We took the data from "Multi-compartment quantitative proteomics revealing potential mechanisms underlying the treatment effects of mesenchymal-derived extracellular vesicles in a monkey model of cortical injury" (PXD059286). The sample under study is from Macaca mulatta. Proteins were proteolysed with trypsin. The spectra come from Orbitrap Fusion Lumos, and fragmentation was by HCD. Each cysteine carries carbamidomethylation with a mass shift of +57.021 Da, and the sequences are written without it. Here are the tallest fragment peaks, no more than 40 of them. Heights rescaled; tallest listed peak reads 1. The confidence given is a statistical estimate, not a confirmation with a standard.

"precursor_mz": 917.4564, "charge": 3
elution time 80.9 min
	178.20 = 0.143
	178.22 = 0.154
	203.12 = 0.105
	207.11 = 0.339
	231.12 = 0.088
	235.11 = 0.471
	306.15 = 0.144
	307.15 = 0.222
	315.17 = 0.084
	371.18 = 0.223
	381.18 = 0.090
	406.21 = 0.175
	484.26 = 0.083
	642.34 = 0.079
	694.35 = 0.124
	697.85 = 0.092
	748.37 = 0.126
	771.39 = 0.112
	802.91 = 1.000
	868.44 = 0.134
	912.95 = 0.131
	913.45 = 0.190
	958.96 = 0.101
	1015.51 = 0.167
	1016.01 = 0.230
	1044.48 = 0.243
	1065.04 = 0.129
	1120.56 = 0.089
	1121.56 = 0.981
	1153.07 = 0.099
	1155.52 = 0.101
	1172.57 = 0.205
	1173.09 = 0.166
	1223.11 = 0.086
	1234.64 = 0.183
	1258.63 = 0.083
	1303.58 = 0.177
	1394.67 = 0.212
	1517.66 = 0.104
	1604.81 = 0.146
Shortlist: {"YAATSQVLLASKDVMQGTDEHVVCK": "firm, 99%"}
Molecular formula: C117H192N32O40S2; Theoretical neutral mass: 2749.3415 Da; Precursor error: +2.1 ppm; Bond coverage: 12 of 24; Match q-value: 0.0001; Measured neutral mass: 2749.347 Da; Residues the ladder does not order: Y1-A2, T4-Q6, L9-K12, D13-V14, M15-Q16, G17-D19, H21-V22, C24-K25
Peak labels:
	178.20 = 0.143 (?)
	178.22 = 0.154 (?)
	203.12 = 0.105 (?)
	207.11 = 0.339 (a2)
	231.12 = 0.088 (?)
	235.11 = 0.471 (b2)
	306.15 = 0.144 (b3)
	307.15 = 0.222 (y2)
	315.17 = 0.084 (int SQV)
	371.18 = 0.223 (?)
	381.18 = 0.090 (?)
	406.21 = 0.175 (y3)
	484.26 = 0.083 (?)
	642.34 = 0.079 (y5)
	694.35 = 0.124 (?)
	697.85 = 0.092 (?)
	748.37 = 0.126 (?)
	771.39 = 0.112 (y6)
	802.91 = 1.000 (?)
	868.44 = 0.134 (?)
	912.95 = 0.131 (?)
	913.45 = 0.190 (?)
	958.96 = 0.101 (y17²⁺)
	1015.51 = 0.167 (y18²⁺)
	1016.01 = 0.230 (y18²⁺ iso1)
	1044.48 = 0.243 (y9)
	1065.04 = 0.129 (y19²⁺)
	1120.56 = 0.089 (y20-NH3²⁺)
	1121.56 = 0.981 (?)
	1153.07 = 0.099 (?)
	1155.52 = 0.101 (y10-NH3)
	1172.57 = 0.205 (?)
	1173.09 = 0.166 (b22²⁺)
	1223.11 = 0.086 (y22²⁺)
	1234.64 = 0.183 (?)
	1258.63 = 0.083 (y23²⁺)
	1303.58 = 0.177 (y11)
	1394.67 = 0.212 (?)
	1517.66 = 0.104 (y13)
	1604.81 = 0.146 (?)
Likely also present: VMPICLPSKDYAEVGR, charge 2, m/z 917.96; its peaks: 231.12 [b2] | 694.35 [y6] | 1121.56 [y10] | 1234.64 [y11] | 1394.67 [y12] | 1604.81 [y14]